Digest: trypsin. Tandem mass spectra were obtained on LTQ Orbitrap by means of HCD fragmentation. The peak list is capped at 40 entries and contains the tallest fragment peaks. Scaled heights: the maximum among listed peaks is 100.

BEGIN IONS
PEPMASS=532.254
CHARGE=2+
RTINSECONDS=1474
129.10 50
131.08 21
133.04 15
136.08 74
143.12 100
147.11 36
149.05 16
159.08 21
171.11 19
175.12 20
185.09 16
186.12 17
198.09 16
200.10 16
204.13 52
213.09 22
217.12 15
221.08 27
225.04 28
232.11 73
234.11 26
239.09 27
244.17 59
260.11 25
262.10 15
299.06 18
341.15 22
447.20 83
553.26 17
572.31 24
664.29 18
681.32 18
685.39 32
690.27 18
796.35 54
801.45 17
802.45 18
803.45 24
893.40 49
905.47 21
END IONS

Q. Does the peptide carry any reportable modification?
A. No modifications to list.

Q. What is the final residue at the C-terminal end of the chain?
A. Residue: lysine (K).

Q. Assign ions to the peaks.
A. 147.11 y1 | 204.13 y2 | 553.26 y5 | 681.32 y6 | 796.35 y7 | 893.40 y8 | 447.20 y8++ | 171.11 b2 | 129.10 y1-H2O | 186.12 y2-H2O | 664.29 y6-NH3 | 143.12 a2 | 185.09 internal PD-CO | 213.09 internal PD | 341.15 internal PDQ | 690.27 internal PDQYAD | 136.08 Imm-Y

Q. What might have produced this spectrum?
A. GIPDQYADGK 0.99

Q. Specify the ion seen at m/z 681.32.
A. Ion: y6. m/z: 681.32. Corresponds to the last 6 residues (QYADGK), charge 1+.

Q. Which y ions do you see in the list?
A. y1, y2, y5, y6, y7 and y8.

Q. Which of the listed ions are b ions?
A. b2.

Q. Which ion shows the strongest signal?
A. m/z 143.12 = a2; the first 2 residues (GI), charge 1+, minus CO.